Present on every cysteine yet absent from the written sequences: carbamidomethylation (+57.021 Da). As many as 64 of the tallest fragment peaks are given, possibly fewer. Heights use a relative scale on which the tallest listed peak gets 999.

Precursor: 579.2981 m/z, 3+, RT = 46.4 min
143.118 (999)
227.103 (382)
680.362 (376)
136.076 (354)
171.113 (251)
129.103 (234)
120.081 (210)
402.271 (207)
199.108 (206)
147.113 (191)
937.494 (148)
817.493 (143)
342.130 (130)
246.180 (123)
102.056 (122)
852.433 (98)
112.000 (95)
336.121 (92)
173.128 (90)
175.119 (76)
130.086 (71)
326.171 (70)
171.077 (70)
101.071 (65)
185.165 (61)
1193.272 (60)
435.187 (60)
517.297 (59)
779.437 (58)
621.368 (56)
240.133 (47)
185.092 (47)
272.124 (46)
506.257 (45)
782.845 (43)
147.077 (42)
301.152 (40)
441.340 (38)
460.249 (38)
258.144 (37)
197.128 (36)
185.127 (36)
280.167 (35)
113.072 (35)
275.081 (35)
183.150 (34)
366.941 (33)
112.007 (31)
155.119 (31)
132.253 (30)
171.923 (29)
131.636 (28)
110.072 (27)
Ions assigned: 147.113 is y1 +K | 246.180 is y2 +V | 173.128 is y3^2+ +V | 402.271 is y4 +G | 517.297 is y5 +D | 680.362 is y6 +Y | 779.437 is y7 +V | 937.494 is y9 +GT | 171.113 is b2 +GI | 129.103 is y1-H2O | 130.086 is y1-NH3 | 460.249 is y9-H2O^2+ | 143.118 is a2 | 199.108 is int PE-CO | 227.103 is int PE | 240.133 is int VGT-H2O | 258.144 is int VGT | 272.124 is int DGV | 326.171 is int PEV | 336.121 is int YDG | 342.130 is int DPE | 435.187 is int VYDG | 102.056 is Imm-E | 136.076 is Imm-Y
Proposed sequence: GITSDPEVGTVYDGVVK - high, 98%
Modifications: none
Elemental formula: C76H122N18O28
Theoretical neutral mass: 1734.8676 Da
Precursor error: +2.8 ppm
Residues the ladder does not order: G1-I2, T3-V8, G9-T10

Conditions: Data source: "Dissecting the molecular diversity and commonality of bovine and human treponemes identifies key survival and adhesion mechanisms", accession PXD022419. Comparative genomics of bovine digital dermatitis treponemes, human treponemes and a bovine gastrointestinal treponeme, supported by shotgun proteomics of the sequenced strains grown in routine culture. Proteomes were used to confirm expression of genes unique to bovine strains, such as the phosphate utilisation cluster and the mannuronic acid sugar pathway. Sample conditions: organism: Treponema pedis; material: cell pellet. Protein cleavage by trypsin. Spectra were acquired on Q Exactive.